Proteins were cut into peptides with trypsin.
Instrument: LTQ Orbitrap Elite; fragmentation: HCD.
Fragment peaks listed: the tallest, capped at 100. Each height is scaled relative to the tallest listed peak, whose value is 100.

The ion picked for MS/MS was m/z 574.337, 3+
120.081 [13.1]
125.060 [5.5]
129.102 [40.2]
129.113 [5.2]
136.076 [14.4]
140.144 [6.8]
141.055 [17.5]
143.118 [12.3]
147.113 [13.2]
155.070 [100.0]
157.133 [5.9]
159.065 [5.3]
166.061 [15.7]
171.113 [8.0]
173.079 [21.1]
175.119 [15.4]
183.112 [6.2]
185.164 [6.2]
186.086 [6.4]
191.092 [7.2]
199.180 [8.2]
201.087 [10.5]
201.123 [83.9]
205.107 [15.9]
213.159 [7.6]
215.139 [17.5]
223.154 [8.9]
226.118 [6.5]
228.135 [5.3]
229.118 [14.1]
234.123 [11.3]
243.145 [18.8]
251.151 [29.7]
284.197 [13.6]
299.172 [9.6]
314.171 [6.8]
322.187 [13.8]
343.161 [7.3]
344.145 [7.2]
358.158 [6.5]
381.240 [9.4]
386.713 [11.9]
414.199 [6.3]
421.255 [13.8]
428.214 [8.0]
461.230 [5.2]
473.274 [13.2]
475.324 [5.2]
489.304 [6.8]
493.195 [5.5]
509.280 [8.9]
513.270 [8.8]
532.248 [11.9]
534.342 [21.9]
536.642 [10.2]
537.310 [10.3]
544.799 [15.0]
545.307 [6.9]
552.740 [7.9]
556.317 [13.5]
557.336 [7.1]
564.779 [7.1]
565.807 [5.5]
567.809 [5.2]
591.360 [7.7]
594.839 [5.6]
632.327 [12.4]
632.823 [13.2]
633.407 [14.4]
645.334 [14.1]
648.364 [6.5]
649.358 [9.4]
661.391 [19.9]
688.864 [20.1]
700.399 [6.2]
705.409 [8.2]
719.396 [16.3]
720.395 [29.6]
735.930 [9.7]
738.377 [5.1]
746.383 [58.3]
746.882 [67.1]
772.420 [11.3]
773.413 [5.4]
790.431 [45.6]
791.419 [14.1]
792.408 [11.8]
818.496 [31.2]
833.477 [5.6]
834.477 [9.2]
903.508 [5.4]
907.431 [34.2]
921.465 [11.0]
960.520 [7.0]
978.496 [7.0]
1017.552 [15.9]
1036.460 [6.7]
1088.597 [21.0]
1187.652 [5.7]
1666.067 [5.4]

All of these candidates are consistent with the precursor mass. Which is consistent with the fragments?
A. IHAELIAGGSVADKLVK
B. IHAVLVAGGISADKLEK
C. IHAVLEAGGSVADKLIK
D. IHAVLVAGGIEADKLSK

The peptide is IHAVLVAGGIEADKLSK (D). How many b and y ions match? 6 for A, 18 for B, 8 for C and 20 for D.

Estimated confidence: almost certain
Peak assignments: 147.113 y1, 475.324 y4, 661.391 y6, 790.431 y7, 903.508 y8, 960.520 y9, 1017.552 y10, 509.280 y10^2, 1088.597 y11, 544.799 y11^2, 1187.652 y12, 700.399 y14^2, 735.930 y15^2, 536.642 y16^3, 251.151 b2, 322.187 b3, 421.255 b4, 534.342 b5, 633.407 b6, 381.240 b8^2, 818.496 b9, 129.102 y1-H2O, 772.420 y7-H2O, 773.413 y7-NH3, 386.713 y7-H2O^2, 223.154 a2, 186.086 int AGG, 228.135 int VAG, 284.197 int AVL, 299.172 int AGGI, 314.171 int IEA